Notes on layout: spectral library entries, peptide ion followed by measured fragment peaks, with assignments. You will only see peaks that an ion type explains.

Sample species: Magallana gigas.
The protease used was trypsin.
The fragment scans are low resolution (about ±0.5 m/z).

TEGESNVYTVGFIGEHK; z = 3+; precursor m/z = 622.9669
203.07 = 2 [a2]
231.09 = 5 [b2]
726.11 = 11 [y13^2+]
790.65 = 4 [y14^2+]
819.16 = 100 [y15^2+]
P(correct): 0.99

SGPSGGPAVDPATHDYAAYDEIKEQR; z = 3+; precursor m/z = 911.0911
425.27 = 11 [b6-H2O]
560.22 = 4 [y4]
593.28 = 6 [b8-H2O]
673.47 = 4 [y5]
692.42 = 5 [b9-H2O]
693.46 = 9 [y11^2+]
710.33 = 7 [b9]
802.33 = 16 [y6]
807.37 = 4 [b10-H2O]
825.36 = 16 [b10]
863.31 = 100 [y24^3+]
870.04 = 5 [y14^2+]
954.10 = 97 [y16^2+]
1011.72 = 62 [y17^2+]
1061.16 = 21 [y18^2+]
1062.59 = 5 [y8-H2O]
1080.53 = 4 [y8]
1096.75 = 4 [y19^2+]
1145.27 = 100 [y20^2+]
1151.45 = 8 [y9]
1152.55 = 8 [y9 M+1]
1173.74 = 36 [y21^2+]
1202.25 = 30 [y22^2+]
1215.23 = 18 [b24^2+]
1245.84 = 13 [y23^2+]
P(correct): 0.99

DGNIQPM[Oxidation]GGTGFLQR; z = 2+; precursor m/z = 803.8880
287.14 = 9 [b3]
372.24 = 10 [a4]
400.25 = 12 [b4]
416.32 = 4 [y3]
510.11 = 5 [b5-H2O]
511.19 = 23 [b5-NH3]
512.17 = 4 [b5-NH3 M+1]
528.21 = 11 [b5]
595.48 = 8 [y11-H2O^2+]
620.42 = 10 [y5]
755.28 = 3 [b7-NH3]
795.03 = 41 [parent-H2O^2+]
835.54 = 5 [y8]
987.54 = 5 [b10]
1079.51 = 100 [y10]
1080.49 = 57 [y10 M+1]
1207.53 = 13 [y11]
1208.54 = 8 [y11 M+1]
P(correct): 0.99